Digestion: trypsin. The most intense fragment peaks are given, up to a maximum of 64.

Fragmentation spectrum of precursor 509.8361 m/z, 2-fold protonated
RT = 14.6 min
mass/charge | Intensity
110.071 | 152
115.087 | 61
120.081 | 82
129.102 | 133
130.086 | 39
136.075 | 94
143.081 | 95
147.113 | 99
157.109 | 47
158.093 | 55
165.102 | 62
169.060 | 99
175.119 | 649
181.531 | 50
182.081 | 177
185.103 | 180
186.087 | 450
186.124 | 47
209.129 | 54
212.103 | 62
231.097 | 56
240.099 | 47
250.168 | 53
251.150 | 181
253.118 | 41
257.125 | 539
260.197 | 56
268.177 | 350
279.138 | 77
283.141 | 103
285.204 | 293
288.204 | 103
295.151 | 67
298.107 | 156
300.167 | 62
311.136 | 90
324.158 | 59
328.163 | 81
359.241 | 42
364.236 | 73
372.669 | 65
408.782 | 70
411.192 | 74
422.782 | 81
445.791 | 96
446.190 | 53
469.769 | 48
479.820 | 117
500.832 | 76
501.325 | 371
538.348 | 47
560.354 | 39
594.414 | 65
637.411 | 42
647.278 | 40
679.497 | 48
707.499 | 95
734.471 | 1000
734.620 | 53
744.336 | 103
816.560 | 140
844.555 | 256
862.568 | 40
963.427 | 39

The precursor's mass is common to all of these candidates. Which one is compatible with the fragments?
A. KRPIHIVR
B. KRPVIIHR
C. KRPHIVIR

Choose B, KRPVIIHR.

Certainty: firm
Identified fragments: y1+ (175.12), y4+ (538.35), y5+ (637.41), y6+ (734.47), y7++ (445.79), b2+ (285.20), b5+ (594.41), b6+ (707.50), b7+ (844.56), b7++ (422.78), y1-H2O+ (157.11), y1-NH3+ (158.09), y2-NH3+ (295.15), b2-NH3+ (268.18), a6+ (679.50), a7+ (816.56), p-H2O++ (500.83), p-NH3++ (501.33), internal IH (251.15), internal IIH (364.24), internal PVIIH (560.35), imm(H) (110.07)